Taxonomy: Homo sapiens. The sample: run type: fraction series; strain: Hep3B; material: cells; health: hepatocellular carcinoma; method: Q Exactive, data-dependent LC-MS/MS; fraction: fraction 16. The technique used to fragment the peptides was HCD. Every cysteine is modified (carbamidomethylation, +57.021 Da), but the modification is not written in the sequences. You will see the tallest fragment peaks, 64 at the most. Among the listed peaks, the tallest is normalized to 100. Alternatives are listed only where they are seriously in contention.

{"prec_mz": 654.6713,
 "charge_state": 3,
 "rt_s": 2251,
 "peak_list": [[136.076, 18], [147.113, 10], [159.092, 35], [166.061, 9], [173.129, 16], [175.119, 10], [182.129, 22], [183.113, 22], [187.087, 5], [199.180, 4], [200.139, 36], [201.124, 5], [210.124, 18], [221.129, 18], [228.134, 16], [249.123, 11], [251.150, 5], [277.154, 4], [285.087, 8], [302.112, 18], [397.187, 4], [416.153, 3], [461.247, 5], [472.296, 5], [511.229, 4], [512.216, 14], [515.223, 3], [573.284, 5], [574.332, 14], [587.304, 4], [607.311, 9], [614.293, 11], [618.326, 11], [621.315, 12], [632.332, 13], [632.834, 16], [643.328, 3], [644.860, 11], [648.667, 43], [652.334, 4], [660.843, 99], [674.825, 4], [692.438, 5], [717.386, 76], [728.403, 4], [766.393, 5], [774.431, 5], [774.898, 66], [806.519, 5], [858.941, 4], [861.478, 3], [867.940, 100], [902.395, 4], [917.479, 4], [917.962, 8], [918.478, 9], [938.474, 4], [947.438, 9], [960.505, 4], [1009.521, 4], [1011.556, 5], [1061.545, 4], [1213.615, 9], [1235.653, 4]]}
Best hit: QVWDLGGQTSIRPYWR, 0.99
Theoretical neutral mass: 1960.9908 Da; Precursor mass error: +0.7 ppm; Intensity explained: 72%; Backbone bonds with an ion: 8 of 15; Protein's organism: Homo sapiens; Measured neutral mass: 1960.992 Da
Ion assignments:
- Y immonium, 136.076
- W immonium, 159.092
- SI-CO internal, 173.129
- y1, 175.119
- SI-H2O internal, 183.113
- a2, 200.139
- SI internal, 201.124
- b2-H2O, 210.124
- b2, 228.134
- WD internal, 302.112
- b3-NH3, 397.187
- b4-H2O, 511.229
- b4-NH3, 512.216
- y4, 621.315
- y10++, 632.332
- y10++ M+1, 632.834
- p-H2O+++, 648.667
- y11-NH3++, 652.334
- y11++, 660.843
- y12++, 717.386
- y13-NH3++, 766.393
- y13++, 774.898
- y14-H2O++, 858.941
- y14++, 867.940
- y15++, 917.479
- y7-NH3, 960.505
- y8-NH3, 1061.545